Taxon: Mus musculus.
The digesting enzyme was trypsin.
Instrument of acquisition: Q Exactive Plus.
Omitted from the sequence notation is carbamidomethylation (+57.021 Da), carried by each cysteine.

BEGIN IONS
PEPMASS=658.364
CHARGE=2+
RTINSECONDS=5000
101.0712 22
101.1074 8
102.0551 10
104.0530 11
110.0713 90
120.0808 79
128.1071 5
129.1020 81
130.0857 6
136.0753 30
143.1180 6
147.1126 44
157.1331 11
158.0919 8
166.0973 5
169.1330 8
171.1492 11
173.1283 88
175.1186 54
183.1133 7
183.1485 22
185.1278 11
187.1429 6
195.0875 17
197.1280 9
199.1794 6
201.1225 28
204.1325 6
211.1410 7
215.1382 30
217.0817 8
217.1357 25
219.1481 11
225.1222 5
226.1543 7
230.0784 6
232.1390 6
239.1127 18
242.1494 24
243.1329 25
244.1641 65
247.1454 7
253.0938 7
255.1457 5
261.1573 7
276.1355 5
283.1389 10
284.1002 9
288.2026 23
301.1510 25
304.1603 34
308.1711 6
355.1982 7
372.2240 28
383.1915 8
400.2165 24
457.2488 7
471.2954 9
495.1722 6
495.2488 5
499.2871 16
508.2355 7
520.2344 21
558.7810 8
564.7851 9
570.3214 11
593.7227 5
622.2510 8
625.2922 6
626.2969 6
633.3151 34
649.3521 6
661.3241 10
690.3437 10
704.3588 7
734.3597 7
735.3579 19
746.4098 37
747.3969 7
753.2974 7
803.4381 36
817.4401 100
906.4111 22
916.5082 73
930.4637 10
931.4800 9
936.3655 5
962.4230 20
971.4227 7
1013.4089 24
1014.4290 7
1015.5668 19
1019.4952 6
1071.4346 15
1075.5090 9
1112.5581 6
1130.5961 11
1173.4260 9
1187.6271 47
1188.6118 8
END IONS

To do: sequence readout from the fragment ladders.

The precursor, m/z 658.364 with charge state 2+, has neutral mass 1314.713 Da.

For the y series, read from the C-terminus and start from water plus a proton (19.018):
y1 175.1186: +156.1008 = R
y2 304.1603: +129.0417 = E
y4 520.2344: +216.0741 = a gap (could be D + T, or E + S, in either order)
y5 633.3151: +113.0807 = L/I
y6 746.4098: +113.0947 = L/I
y7 817.4401: +71.0303 = A
y8 916.5082: +99.0681 = V
y9 1015.5668: +99.0586 = V
y10 1130.5961: +115.0293 = D
y11 1187.6271: +57.0310 = G
Step from the last y ion to MH+: 128.09 = K

b ions in order from the N-terminus, measured from a proton (1.007):
b? 301.1510: +300.1437 = a gap, not read here
b? 400.2165: +99.0655 = V
b? 499.2871: +99.0706 = V
b? 570.3214: +71.0343 = A

The steps fix KGDVVALL<216.0741>ER, where a mass stands for residues that they leave open. Leu and Ile weigh the same, so both are written L.

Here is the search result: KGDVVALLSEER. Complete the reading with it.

216.0741 = SE (calculated 216.075)
Total: 1314.714 Da calculated, 1314.713 Da from the precursor.

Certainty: 99%
Marked peaks: a1 at 101.1074 | E immonium at 102.0551 | y1-NH3 at 158.0919 | y1 at 175.1186 | b3-H2O at 283.1389 | b3 at 301.1510 | y2 at 304.1603 | a4 at 372.2240 | b4-NH3 at 383.1915 | b4 at 400.2165 | b5 at 499.2871 | y4 at 520.2344 | b6 at 570.3214 | y5 at 633.3151 | prec-H2O++ at 649.3521 | y6 at 746.4098 | y7 at 817.4401 | y8 at 916.5082 | y9 at 1015.5668 | y10 at 1130.5961 | y11 at 1187.6271